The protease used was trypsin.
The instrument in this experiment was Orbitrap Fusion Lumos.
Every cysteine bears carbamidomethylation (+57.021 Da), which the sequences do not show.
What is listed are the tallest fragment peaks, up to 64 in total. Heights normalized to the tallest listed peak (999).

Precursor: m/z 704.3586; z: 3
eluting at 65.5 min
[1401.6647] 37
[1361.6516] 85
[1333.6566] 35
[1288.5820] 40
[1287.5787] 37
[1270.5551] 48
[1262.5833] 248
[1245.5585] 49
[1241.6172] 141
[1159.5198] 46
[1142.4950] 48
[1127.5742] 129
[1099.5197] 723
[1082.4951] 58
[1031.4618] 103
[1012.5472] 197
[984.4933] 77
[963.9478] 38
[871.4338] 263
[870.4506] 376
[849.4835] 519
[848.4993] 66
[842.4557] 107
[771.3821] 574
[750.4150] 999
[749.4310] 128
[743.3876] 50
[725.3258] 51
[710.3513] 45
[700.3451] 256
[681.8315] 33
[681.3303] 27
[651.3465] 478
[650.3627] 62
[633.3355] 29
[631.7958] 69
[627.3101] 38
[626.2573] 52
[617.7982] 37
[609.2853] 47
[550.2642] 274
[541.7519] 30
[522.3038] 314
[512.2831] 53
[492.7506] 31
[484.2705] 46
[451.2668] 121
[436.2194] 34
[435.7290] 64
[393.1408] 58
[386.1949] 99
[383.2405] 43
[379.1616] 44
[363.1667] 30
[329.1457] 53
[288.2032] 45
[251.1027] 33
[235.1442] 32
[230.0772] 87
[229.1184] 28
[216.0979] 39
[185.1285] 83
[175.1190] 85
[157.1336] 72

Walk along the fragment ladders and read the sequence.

Precursor: m/z 704.3586; charge: 3+; neutral mass: 2110.054 Da.

y series, C-terminal end first, starting from the mass of water plus a proton (19.018):
y1 175.1190: +156.1012 = R
y2 288.2032: +113.0842 = L/I
y3 451.2668: +163.0636 = Y
y4 522.3038: +71.0370 = A
y5 651.3465: +129.0427 = maybe E
y6 750.4150: +99.0685 = V
y7 849.4835: +99.0685 = V
y8 1012.5472: +163.0637 = Y
y9 1127.5742: +115.0270 = D
y10 1241.6172: +114.0430 = N
MH+ minus the last y ion: 869.44 = a stretch of undetermined residues

Stepping through the b ions from the N-terminus, beginning from a proton (1.007):
b? 484.2705: +483.2632 = a stretch of undetermined residues
b? 700.3451: +216.0746 = perhaps D + T, or E + S (order unknown)
b? 771.3821: +71.0370 = A
b? 870.4506: +99.0685 = V
b? 984.4933: +114.0427 = N
b? 1099.5197: +115.0264 = D
b? 1262.5833: +163.0636 = Y
b? 1361.6516: +99.0683 = V

Together the steps give [483.2632][216.0746]AVNDYVV[129.0427]AYLR, with each open stretch written as its mass. I and L are not distinguished.

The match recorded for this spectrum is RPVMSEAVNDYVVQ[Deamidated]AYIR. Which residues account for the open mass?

483.2632 Da is RPVM, whose residues add up to 483.263.
216.0746 Da is SE, whose residues add up to 216.075.
129.0427 Da is Q[Deamidated], whose residues add up to 129.043.
Calculated mass 2110.052 Da; observed 2110.054 Da.

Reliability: 0.99
Peak labels: 175.1190 = y1 | 288.2032 = y2 | 451.2668 = y3 | 522.3038 = y4 | 651.3465 = y5 | 750.4150 = y6 | 849.4835 = y7 | 1012.5472 = y8 | 1127.5742 = y9 | 1241.6172 = y10 | 484.2705 = b4 | 700.3451 = b6 | 771.3821 = b7 | 386.1949 = b7²⁺ | 870.4506 = b8 | 435.7290 = b8²⁺ | 984.4933 = b9 | 492.7506 = b9²⁺ | 1099.5197 = b10 | 550.2642 = b10²⁺ | 1262.5833 = b11 | 631.7958 = b11²⁺ | 1361.6516 = b12 | 681.3303 = b12²⁺ | 1082.4951 = b10-NH3 | 541.7519 = b10-NH3²⁺ | 1245.5585 = b11-NH3 | 743.3876 = a7 | 842.4557 = a8 | 1333.6566 = a12 | 229.1184 = int VQ[Deamidated] | 230.0772 = int ND | 329.1457 = int VND | 393.1408 = int NDY | 681.8315 = b12²⁺ 13C